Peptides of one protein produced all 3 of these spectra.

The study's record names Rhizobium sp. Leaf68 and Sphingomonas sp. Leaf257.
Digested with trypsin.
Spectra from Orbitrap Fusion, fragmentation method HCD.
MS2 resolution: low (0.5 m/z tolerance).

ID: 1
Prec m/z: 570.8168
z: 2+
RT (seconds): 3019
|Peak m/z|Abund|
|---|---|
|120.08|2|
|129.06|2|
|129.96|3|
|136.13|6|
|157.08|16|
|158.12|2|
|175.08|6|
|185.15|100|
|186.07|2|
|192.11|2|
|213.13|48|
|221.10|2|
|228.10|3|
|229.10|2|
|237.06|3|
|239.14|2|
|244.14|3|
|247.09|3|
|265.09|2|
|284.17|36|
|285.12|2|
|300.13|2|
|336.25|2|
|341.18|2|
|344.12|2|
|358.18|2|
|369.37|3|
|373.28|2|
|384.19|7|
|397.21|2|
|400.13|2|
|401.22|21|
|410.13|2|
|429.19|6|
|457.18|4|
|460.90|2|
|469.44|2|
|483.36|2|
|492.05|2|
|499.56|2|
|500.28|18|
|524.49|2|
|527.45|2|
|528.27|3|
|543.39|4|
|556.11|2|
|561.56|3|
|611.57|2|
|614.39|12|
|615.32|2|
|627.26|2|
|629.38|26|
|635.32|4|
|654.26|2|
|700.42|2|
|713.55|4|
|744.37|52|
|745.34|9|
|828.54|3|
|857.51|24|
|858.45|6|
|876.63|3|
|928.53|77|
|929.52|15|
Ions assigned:
175.08 y1+ +R
401.22 y3+ +PE
500.28 y4+ +V
629.38 y5+ +E
744.37 y6+ +D
857.51 y7+ +I
429.19 y7++
928.53 y8+ +A
213.13 b2+ +VI
284.17 b3+ +A
397.21 b4+ +I
157.08 y1-H2O+
384.19 y3-NH3+
185.15 a2+
369.37 a4+
745.34 y6+ iso1
858.45 y7+ iso1
929.52 y8+ iso1
Hits: {"VIAIDEVPER": "very high"}

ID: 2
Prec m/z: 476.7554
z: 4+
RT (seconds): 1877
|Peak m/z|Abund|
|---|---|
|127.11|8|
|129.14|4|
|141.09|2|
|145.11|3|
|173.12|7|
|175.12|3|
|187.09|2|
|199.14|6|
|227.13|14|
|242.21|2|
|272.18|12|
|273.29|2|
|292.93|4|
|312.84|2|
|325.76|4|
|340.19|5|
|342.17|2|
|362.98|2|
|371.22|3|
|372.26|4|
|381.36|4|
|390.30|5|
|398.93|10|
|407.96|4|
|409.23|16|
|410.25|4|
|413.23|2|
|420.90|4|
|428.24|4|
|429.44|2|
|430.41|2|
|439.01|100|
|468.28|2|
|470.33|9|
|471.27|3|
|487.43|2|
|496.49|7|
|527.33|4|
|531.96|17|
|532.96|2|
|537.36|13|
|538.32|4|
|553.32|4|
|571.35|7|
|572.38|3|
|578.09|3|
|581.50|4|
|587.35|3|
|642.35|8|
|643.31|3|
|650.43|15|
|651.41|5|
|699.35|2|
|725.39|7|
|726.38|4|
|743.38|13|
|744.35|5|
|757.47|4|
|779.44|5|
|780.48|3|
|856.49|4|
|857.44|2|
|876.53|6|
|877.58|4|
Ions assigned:
175.12 y1+ +R
409.23 y3+ +HP
537.36 y4+ +K
650.43 y5+ +I
779.44 y6+ +E
876.53 y7+ +P
439.01 y7++
496.49 y8++ +D
531.96 y9++ +A
581.50 y10++ +V
173.12 b2+ +GD
428.24 b4+ +VR
527.33 b5+ +V
642.35 b6+ +D
743.38 b7+ +T
725.39 b7-H2O+
145.11 a2+
272.18 y2+ or b3+
538.32 y4+ iso1
643.31 b6+ iso1
651.41 y5+ iso1
744.35 b7+ iso1
780.48 y6+ iso1
877.58 y7+ iso1
Hits: {"GDVRVDTVADPEIKHPR": "very high"}

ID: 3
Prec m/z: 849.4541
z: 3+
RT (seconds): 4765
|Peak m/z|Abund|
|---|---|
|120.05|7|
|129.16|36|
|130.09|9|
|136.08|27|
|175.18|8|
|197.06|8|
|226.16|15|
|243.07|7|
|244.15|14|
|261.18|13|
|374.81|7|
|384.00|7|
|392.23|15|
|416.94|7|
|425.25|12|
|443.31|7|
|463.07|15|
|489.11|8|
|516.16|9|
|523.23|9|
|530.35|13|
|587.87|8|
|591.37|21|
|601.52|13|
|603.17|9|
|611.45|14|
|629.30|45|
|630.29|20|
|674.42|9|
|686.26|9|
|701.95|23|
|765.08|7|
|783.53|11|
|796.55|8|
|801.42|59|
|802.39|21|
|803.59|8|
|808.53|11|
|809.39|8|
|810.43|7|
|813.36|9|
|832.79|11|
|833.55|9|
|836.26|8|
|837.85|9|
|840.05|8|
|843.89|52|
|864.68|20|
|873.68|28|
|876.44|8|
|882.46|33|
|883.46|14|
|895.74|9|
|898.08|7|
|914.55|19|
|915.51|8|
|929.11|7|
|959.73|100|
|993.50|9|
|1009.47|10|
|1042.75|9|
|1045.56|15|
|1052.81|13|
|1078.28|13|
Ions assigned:
261.18 y2+ +NK
392.23 y3+ +M
197.06 y3++
591.37 y6+ +GAA
801.42 y8+ +PI
914.55 y9+ +L
701.95 y14++
832.79 y16++ +YV
959.73 y19++ +PGV
1009.47 y20++ +V
1052.81 y21++ +S
443.31 b5+
530.35 b6+ +S
629.30 b7+ +V
783.53 b9+ +PG
1045.56 b11+ +VY
523.23 b11++
601.52 b13++ +VG
1078.28 b23++
129.16 y1-H2O+
244.15 y2-NH3+
226.16 b3-NH3+
425.25 b5-H2O+
611.45 b7-H2O+
873.68 b18++ or y17-H2O++
882.46 b10+ or y17++
1042.75 b22++ or y10+
136.08 imm. Y
630.29 b7+ iso1
802.39 y8+ iso1
915.51 y9+ iso1
Hits: {"KGGTVSVPGVYVGMGDKLPIGAAMNK": "very high"}

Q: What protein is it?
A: Glutathione-dependent formaldehyde dehydrogenase (HKX05_19815, A0A7Y7QYK4, Sphingomonas sanguinis).

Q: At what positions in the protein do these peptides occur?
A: GDVRVDTVADPEIKHPR (10-26), VIAIDEVPER (213-222), KGGTVSVPGVYVGMGDKLPIGAAMNK (301-326).

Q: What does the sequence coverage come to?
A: The peptides include 53 of the 391 residues of the protein (14%).